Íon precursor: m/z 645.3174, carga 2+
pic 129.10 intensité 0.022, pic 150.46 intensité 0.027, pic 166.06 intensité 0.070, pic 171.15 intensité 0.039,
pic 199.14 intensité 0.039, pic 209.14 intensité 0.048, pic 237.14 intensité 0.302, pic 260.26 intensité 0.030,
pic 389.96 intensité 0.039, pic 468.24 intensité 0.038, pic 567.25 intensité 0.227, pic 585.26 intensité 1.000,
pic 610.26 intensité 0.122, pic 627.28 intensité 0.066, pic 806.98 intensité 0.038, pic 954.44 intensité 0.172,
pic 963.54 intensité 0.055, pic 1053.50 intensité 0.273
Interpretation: VHVWNADTGYK (90%)
Modified residues: none | Chemical formula: C59H84N16O17 | Calculated monoisotopic mass: 1288.6200 Da | Precursor error: +0.2 ppm | Matched intensity: 33% | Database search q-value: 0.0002 | Residues the ladder does not order: V1-H2, W4-D7, T8-K11
Assigned peaks:
m/z 237.14: b2
m/z 1053.50: y9
m/z 954.44: y8
m/z 209.14: a2
m/z 468.24: y4
m/z 129.10: y1-H2O

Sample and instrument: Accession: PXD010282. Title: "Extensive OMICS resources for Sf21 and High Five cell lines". Species listed for the study: Spodoptera frugiperda and Trichoplusia ni. Sample details: strain: High Five; material: cells; extract: tryptic peptides, high pH reversed-phase prefractionated; method: MaxQuant Andromeda peak list, HCD FTMS. Proteins were proteolysed with trypsin. Where isotope peaks gave a fragment's charge, it was converted to its singly charged m/z.